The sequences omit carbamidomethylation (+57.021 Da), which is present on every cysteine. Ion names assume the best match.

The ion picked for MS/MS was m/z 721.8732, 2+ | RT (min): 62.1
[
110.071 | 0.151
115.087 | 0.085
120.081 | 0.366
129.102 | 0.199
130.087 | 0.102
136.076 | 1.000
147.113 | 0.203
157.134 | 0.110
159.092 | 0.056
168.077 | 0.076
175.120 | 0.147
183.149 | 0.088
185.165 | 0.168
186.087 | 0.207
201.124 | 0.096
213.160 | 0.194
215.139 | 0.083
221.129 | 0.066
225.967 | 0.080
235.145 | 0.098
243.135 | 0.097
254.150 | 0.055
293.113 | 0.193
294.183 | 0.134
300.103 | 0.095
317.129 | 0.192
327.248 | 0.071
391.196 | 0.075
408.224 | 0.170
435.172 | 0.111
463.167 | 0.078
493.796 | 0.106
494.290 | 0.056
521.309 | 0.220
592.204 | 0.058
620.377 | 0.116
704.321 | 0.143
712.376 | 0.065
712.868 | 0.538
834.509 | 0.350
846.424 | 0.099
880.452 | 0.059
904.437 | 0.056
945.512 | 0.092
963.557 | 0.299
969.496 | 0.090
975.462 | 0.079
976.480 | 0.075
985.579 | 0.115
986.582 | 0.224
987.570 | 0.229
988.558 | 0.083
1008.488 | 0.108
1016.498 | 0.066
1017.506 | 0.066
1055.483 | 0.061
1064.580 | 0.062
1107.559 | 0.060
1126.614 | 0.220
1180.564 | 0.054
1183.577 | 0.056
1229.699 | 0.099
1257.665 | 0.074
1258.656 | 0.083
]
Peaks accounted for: 120.081 (Imm-F) | 129.102 (y1-H2O) | 130.087 (y1-NH3) | 136.076 (Imm-Y) | 147.113 (y1) | 168.077 (b2-H2O) | 185.165 (int(VL-CO)) | 186.087 (b2) | 201.124 (int(TV)) | 213.160 (int(VL)) | 215.139 (int(LT)) | 243.135 (int(EL)) | 293.113 (int(YE)) | 294.183 (y2) | 300.103 (b3-NH3) | 317.129 (b3) | 391.196 (y3-NH3) | 408.224 (y3) | 463.167 (b4-NH3) | 521.309 (y4) | 592.204 (b5-NH3) | 620.377 (y5) | 712.868 (p-H2O(2+)) | 834.509 (y7) | 963.557 (y8) | 1017.506 (b9-H2O) | 1126.614 (y9) | 1257.665 (y10)
Likeliest peptide: QGMYELTVLNFK (99%)
Modifications: none; Formula: C66H103N15O19S; Calculated monoisotopic mass: 1441.7275 Da; Precursor error: +3.0 ppm; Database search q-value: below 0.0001; Order taken from the database: Q1-G2, L6-T7

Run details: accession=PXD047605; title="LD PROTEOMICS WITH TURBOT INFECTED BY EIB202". Organism of origin: Scophthalmus maximus. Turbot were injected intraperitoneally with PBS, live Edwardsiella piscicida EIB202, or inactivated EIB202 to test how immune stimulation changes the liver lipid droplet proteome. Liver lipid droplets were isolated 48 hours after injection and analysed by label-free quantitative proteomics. Experimental condition: material: liver lipid droplets; time: 48 hours post-injection; treatment: PBS injection (control). The peptides result from digestion with trypsin. Instrument: Q Exactive HF, HCD.